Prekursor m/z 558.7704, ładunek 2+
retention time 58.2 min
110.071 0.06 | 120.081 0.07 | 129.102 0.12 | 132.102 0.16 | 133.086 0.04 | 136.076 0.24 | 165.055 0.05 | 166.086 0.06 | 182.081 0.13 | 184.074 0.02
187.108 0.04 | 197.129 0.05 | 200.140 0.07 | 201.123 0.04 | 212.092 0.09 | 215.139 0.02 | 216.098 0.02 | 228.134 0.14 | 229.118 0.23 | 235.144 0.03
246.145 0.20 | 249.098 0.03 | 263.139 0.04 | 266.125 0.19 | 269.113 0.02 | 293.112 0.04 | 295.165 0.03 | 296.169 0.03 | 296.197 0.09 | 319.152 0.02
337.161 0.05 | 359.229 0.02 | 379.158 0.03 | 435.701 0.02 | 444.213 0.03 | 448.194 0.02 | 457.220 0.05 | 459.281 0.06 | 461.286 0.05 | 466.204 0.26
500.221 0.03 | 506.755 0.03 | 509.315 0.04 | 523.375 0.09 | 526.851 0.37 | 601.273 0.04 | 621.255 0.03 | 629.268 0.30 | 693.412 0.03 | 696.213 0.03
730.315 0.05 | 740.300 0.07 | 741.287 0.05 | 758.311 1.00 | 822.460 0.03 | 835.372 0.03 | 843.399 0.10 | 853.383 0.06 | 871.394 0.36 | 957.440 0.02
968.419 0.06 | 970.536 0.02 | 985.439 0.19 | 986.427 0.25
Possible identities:
  HQAEYELNI | 99%
PTMs: none
Calculated mass: 1115.5247 Da
Error: +1.4 ppm
Share of listed intensity explained: 63%
Bonds covered: 7 of 8
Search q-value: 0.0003
Protein: Differentially expressed in FDCP 8 homolog (DEF8, Q6ZN54)
Position in protein: 257-265
Interpreted peaks: b(6) at 758.311, b(7) at 871.394, b(5) at 629.268, b(4) at 466.204, immonium Y at 136.076, y(2)-NH3 at 229.118, y(2) at 246.145, b(2) at 266.125, b(8) at 985.439, y(1) at 132.102, y(2)-H2O at 228.134, a(7) at 843.399, b(6)-H2O at 740.300, b(7)-H2O at 853.383, immonium H at 110.071, b(8)-NH3 at 968.419, b(3) at 337.161, b(6)-NH3 at 741.287, a(6) at 730.315, internal EY at 293.112, a(5) at 601.273, b(2)-NH3 at 249.098, a(8) at 957.440, b(4)-H2O at 448.194, y(3) at 359.229, b(3)-H2O at 319.152

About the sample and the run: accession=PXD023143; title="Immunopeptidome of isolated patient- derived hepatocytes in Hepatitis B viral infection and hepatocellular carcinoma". The sample originates from Homo sapiens. Sample conditions: extract: HLA-I bound peptides (immunoprecipitation). Proteolytic digestion was not part of the sample preparation. Instrument: Orbitrap Fusion Lumos (fragmentation by HCD).